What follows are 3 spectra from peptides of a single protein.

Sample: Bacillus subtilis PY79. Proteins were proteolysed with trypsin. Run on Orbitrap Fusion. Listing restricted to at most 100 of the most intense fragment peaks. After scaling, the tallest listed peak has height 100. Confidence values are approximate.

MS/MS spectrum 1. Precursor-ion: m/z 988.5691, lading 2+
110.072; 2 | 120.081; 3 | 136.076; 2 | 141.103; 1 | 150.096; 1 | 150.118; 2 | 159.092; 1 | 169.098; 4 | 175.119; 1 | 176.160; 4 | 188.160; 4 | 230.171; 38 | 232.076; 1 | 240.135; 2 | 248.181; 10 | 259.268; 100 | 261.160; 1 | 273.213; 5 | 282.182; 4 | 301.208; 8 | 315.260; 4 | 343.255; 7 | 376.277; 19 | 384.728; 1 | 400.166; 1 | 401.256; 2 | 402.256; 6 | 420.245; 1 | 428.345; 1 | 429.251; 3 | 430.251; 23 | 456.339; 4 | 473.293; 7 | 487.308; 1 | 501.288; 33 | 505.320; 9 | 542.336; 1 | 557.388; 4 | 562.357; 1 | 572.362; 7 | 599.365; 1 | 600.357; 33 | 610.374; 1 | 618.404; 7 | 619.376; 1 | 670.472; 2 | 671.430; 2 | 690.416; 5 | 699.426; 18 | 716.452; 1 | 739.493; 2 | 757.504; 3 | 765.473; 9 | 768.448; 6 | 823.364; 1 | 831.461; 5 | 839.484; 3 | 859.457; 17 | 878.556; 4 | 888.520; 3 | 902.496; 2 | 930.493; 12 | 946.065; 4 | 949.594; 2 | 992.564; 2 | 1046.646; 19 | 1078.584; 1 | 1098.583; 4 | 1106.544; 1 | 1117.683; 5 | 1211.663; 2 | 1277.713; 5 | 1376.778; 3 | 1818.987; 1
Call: (tmt)-AEAVVC(cam)APALFLEK(tmt)
Chance of being right: 99%
Matched peaks: y1 (376.28); y2 (505.32); y3 (618.40); y4 (765.47); y5 (878.56); y6 (949.59); y7 (1046.65); y8 (1117.68); y9 (1277.71); y10 (1376.78); b1 (301.21); b2 (430.25); b3 (501.29); b4 (600.36); b5 (699.43); b6 (859.46); b7 (930.49); b9 (1098.58); b10 (1211.66); y2-H2O (487.31); a1 (273.21); a2 (402.26); a3 (473.29); a4 (572.36); a5 (671.43); a6 (831.46); a7 (902.50); internal-AP-CO (141.10); internal-AP (169.10); internal-C(cam)A (232.08); internal-APA (240.14); internal-LF (261.16); internal-PAL (282.18); internal-C(cam)APA (400.17); internal-PALF (429.25); internal-PALFL (542.34); imm(F) (120.08); whole tag (230.17)

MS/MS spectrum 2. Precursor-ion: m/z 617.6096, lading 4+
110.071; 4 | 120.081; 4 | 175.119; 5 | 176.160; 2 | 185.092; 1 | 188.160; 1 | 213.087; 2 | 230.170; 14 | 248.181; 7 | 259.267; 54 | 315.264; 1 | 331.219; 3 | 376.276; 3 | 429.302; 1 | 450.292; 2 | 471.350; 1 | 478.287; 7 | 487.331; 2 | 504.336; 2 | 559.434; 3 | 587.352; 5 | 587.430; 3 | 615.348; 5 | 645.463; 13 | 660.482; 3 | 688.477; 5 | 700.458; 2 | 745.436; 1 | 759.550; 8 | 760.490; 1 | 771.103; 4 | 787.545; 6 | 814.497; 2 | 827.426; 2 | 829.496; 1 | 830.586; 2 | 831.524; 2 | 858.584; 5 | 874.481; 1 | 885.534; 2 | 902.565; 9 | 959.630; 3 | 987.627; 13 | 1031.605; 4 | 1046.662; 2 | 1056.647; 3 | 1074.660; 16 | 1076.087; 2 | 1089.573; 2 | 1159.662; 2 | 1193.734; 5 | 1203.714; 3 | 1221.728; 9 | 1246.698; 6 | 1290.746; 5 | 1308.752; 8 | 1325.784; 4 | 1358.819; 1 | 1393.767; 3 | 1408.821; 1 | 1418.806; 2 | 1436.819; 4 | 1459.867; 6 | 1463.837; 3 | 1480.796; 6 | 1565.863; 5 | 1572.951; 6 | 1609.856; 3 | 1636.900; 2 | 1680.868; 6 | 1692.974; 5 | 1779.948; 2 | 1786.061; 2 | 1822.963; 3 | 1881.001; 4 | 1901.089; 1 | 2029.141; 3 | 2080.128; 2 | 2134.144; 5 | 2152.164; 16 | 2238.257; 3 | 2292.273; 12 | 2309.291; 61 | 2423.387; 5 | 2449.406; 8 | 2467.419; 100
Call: (tmt)-K(tmt)TVAESFSQEAADK(tmt)LR
Chance of being right: 99%
Matched peaks: y1 (175.12); y3 (645.46); y4 (760.49); y5 (831.52); y6 (902.57); y7 (1031.61); y8 (1159.66); y9 (1246.70); y10 (1393.77); y11 (1480.80); y12 (1609.86); y13 (1680.87); y14 (1779.95); y15 (1881.00); b1 (587.43); b2 (688.48); b3 (787.55); b4 (858.58); b5 (987.63); b6 (1074.66); b7 (1221.73); b8 (1308.75); b9 (1436.82); b10 (1565.86); b11 (1636.90); b13 (1822.96); y5-NH3 (814.50); y6-NH3 (885.53); b6-H2O (1056.65); b7-H2O (1203.71); b8-H2O (1290.75); b9-H2O (1418.81); a1 (559.43); a2 (660.48); a3 (759.55); a4 (830.59); a5 (959.63); a6 (1046.66); a7 (1193.73); a9 (1408.82); p (2467.42); imm(F) (120.08); whole tag (230.17)

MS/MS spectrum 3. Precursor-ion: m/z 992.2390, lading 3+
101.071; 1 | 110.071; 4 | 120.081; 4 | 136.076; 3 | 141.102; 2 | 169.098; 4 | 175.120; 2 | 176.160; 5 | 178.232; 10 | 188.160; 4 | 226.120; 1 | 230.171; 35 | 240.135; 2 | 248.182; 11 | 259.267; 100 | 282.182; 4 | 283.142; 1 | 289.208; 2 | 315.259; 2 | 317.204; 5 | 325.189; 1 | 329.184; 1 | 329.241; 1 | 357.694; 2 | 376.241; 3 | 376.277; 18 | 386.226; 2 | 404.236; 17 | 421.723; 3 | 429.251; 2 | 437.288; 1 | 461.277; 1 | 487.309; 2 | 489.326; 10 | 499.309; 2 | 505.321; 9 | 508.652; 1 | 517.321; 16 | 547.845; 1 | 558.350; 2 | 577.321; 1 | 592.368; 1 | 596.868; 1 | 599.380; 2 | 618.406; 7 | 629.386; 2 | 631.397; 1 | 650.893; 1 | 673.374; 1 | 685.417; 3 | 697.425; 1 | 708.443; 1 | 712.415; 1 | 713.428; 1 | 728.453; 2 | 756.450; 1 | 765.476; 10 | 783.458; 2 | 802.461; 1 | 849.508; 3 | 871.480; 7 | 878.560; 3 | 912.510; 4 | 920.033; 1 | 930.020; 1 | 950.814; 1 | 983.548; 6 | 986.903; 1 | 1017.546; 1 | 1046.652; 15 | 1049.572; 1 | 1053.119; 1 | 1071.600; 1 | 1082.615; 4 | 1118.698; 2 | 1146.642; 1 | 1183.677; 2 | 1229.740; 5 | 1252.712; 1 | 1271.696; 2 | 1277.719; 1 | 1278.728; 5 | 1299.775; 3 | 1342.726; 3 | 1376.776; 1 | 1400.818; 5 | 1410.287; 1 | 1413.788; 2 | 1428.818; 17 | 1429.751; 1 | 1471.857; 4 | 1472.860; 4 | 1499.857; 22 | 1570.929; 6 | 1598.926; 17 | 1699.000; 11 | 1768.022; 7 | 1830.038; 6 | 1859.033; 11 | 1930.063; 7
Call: (tmt)-SSIPAADK(tmt)AEAVVC(cam)APALFLEK(tmt)
Chance of being right: 99%
Matched peaks: y1 (376.28); y2 (505.32); y3 (618.41); y4 (765.48); y5 (878.56); y7 (1046.65); y9 (1277.72); b1 (317.20); b2 (404.24); b3 (517.32); b5 (685.42); b6 (756.45); b7 (871.48); b9 (1299.78); b10 (1428.82); b11 (1499.86); b12 (1598.93); b13++ (849.51); y2-H2O (487.31); b2-H2O (386.23); b3-H2O (499.31); a1 (289.21); a2 (376.24); a3 (489.33); a6 (728.45); a10 (1400.82); a11 (1471.86); a12 (1570.93); internal-PAA (240.14); internal-IPA (282.18); internal-PALF (429.25); internal-K(tmt)AE (558.35); internal-K(tmt)AEA (629.39); internal-DK(tmt)AE (673.37); internal-PAADK(tmt)A (783.46); imm(F) (120.08); whole tag (230.17); a11 isotope (1472.86)

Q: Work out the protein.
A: Triosephosphate isomerase (tpiA, P27876).

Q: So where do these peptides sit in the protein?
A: SSIPAADKAEAVVCAPALFLEK (28-49), AEAVVCAPALFLEK (36-49), KTVAESFSQEAADKLR (192-207).

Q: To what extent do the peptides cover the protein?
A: The covered part amounts to 38 of 253 residues (15%).